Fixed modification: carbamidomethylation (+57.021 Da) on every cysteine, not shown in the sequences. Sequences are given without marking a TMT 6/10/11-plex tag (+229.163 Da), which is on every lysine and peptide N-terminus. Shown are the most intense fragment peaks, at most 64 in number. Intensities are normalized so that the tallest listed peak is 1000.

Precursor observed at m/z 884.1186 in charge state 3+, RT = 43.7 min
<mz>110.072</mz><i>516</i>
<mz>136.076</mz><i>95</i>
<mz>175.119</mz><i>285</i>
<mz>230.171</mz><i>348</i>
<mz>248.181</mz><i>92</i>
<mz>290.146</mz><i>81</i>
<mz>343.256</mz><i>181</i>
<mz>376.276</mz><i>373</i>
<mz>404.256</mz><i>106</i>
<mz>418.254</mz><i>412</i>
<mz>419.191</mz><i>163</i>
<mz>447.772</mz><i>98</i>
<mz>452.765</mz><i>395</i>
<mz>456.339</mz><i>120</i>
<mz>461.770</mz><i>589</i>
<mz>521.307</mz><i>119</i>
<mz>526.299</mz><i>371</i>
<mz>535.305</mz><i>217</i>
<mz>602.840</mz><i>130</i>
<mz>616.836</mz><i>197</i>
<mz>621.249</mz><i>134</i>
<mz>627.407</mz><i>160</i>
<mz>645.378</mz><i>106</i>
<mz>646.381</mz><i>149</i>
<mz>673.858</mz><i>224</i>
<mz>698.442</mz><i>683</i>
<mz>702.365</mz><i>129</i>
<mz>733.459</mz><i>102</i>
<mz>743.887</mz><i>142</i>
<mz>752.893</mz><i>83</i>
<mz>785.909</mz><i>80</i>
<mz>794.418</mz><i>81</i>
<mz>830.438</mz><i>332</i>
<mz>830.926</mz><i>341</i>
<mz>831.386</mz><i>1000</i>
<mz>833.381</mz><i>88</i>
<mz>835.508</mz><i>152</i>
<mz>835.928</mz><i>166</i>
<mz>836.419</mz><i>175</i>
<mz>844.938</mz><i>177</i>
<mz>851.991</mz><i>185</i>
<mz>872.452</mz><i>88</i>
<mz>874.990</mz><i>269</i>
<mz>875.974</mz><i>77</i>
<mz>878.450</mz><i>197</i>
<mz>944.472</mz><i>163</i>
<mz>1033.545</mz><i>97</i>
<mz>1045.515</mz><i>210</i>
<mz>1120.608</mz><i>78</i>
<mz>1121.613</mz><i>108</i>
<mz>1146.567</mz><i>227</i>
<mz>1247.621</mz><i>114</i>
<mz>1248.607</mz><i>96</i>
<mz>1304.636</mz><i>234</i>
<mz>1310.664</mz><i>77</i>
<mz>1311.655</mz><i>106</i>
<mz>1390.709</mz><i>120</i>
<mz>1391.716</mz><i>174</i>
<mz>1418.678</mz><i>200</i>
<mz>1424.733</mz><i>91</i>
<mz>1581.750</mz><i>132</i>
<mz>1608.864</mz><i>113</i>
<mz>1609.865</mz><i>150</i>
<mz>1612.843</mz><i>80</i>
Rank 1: VINAAHSFYNGTTTLPISDEDR (98%)
Modified residues: only the fixed ones | Mass error: +3.9 ppm | Backbone bonds with an ion: 16 of 21 | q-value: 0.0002 | From protein: GMP synthase [glutamine-hydrolyzing] (Gmps, Q4V7C6) | Position in protein: 296-317 | Taxon: Rattus norvegicus | Observed mass: 2649.334 Da | Residues whose order the peaks leave open: V1-A4, P16-I17, S18-D19
Marked peaks: 110.072 imm(H); 136.076 imm(Y); 175.119 y1; 230.171 tag ion; 290.146 y2; 418.254 b6^2; 419.191 y3; 452.765 b7-18^2; 461.770 b7^2; 526.299 b8-18^2; 535.305 b8^2; 616.836 b9^2; 621.249 y5; 627.407 b4; 673.858 b10^2; 698.442 b5; 702.365 b11^2; 743.887 b12-18^2; 752.893 b12^2; 794.418 b13-18^2; 831.386 y7; 835.508 b6; 844.938 b14-18^2; 878.450 precursor-17^3; 944.472 y8; 1045.515 y9; 1146.567 y10; 1247.621 y11; 1304.636 y12; 1418.678 y13; 1581.750 y14

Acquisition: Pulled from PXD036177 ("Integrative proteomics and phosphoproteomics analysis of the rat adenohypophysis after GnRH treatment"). Material from Rattus norvegicus was analysed. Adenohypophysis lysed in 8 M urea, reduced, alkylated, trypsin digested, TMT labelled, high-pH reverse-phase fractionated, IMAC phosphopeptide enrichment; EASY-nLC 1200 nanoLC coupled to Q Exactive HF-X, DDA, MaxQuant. Sample conditions: material: adenohypophysis; multiplexed conditions: negative control and GnRH (gonadorelin) treated. Proteins were digested with trypsin. Fragmented by HCD.